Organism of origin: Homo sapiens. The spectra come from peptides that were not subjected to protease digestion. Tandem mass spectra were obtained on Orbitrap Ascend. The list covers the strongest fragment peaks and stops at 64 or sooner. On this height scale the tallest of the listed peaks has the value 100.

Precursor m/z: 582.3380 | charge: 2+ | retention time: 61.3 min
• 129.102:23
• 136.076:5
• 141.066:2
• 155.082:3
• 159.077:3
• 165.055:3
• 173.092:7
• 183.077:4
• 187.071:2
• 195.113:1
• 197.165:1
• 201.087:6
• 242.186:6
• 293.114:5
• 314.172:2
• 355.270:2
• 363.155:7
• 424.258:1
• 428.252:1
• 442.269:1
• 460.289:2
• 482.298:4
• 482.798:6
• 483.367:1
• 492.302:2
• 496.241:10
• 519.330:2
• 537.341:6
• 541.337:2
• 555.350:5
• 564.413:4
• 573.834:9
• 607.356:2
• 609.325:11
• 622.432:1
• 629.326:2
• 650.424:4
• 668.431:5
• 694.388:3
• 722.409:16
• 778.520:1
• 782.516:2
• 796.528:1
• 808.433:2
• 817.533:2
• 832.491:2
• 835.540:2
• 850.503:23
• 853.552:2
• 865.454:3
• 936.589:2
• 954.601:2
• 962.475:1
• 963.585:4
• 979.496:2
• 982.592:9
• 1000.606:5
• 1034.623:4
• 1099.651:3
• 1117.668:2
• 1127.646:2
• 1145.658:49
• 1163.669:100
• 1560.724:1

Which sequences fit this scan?
EAIKILKGEY
Chance of being right: 0.99

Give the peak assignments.
y_4+ at 496.24, y_5+ +L at 609.33, y_6+ +I at 722.41, y_7+ +K at 850.50, y_8+ +I at 963.59, y_8++ at 482.30, y_9+ +A at 1034.62, b_2+ +EA at 201.09, b_3+ +I at 314.17, b_4+ +K at 442.27, b_5+ +I at 555.35, b_6+ +L at 668.43, b_7+ +K at 796.53, b_8+ +G at 853.55, b_9+ +E at 982.59, y_2-H2O+ at 293.11, y_7-H2O+ at 832.49, b_2-H2O+ at 183.08, b_4-H2O+ at 424.26, b_5-H2O+ at 537.34, b_6-H2O+ at 650.42, b_7-H2O+ at 778.52, b_8-H2O+ at 835.54, b_9-H2O++ at 482.80, a_2+ at 173.09, a_9+ at 954.60, prec+ at 1163.67, internal IKI at 355.27, internal LKGE at 428.25, internal KILK at 483.37, immonium Y at 136.08
Likely interfering peptide: DANGNSFATRL (2+), giving b_2+ at 187.07, y_4+ at 460.29, y_5+ at 607.36, y_6+ at 694.39, y_7+ at 808.43, y_8+ at 865.45, y_9+ at 979.50